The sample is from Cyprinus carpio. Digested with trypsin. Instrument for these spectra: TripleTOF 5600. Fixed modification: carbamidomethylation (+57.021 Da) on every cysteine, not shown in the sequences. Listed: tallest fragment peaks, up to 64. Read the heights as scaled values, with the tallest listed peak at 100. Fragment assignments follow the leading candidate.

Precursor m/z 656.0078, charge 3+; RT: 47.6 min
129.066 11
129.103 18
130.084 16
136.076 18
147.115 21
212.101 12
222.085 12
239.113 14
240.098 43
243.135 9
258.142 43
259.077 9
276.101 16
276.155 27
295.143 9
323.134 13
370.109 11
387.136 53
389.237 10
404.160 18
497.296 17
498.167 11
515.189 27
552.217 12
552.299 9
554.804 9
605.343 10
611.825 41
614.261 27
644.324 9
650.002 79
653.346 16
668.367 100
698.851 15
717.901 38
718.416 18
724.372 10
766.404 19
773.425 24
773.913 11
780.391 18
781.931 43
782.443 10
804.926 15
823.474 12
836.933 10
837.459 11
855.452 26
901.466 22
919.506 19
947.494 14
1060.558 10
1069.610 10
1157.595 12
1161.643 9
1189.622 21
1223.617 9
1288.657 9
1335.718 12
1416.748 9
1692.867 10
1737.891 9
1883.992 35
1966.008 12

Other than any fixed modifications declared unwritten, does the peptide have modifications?
Yes. Mods: oxidation on M3.

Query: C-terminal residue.
The residue is lysine (K).

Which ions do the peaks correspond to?
147.115 -> y1; 276.155 -> y2; 389.237 -> y3; 552.299 -> y4; 653.346 -> y5; 837.459 -> y7; 497.296 -> y8^2; 554.804 -> y9^2; 611.825 -> y10^2; 1335.718 -> y11; 668.367 -> y11^2; 717.901 -> y12^2; 781.931 -> y13^2; 855.452 -> y14^2; 404.160 -> b3; 129.103 -> y1-18; 130.084 -> y1-17; 258.142 -> y2-18; 773.425 -> y13-17^2; 1692.867 -> y14-17; 239.113 -> b2-18; 240.098 -> b2-17; 387.136 -> b3-17; 515.189 -> b4-17; 614.261 -> b5-17; 698.851 -> b12-18^2; 780.391 -> b13-18^2; 836.933 -> b14-18^2; 901.466 -> b15-18^2; 650.002 -> parent-18^3; 1966.008 -> parent; 243.135 -> internal LE; 276.101 -> internal QM[Oxidation]; 136.076 -> immonium Y

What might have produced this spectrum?
QQM[Oxidation]QVLNDRLATYLEK (confidence 0.99)

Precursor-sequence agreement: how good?
Error +1.3 ppm vs. calculated m/z 656.0069.

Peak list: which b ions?
b3.

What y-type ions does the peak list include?
y1, y2, y3, y4, y5, y7, y8, y9, y10, y11, y12, y13 and y14.

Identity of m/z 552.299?
For m/z 552.299, the assignment is y4: the last 4 residues (YLEK), charge 1+.